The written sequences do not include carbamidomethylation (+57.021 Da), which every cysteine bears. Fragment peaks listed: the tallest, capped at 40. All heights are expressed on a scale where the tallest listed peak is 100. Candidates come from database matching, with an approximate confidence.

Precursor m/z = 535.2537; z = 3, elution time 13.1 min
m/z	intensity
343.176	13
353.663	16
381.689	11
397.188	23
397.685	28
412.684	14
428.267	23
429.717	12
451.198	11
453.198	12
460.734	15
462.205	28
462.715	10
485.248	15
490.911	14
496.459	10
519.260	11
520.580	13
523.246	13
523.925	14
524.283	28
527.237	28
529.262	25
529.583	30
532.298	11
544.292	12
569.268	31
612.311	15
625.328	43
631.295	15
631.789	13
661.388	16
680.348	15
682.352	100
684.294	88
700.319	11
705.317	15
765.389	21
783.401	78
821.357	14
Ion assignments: y4 (524.28), y5 +T (625.33), y6 +G (682.35), y7 +T (783.40), y8^2 +H (460.73), y11^2 +PED (631.30), y7-H2O (765.39)
First choice: [+27.9949]-DAKPEDHTGTYSVR
Reliability: 35%
Close rivals: another sequence or form, 65%
Measured neutral mass: 1602.739 Da

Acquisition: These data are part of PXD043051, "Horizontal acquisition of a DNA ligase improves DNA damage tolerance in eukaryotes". Material from Adineta vaga was analysed. Sample conditions: material: whole animal soluble protein extract. The peptides come from proteins digested with trypsin. Spectra from timsTOF Pro.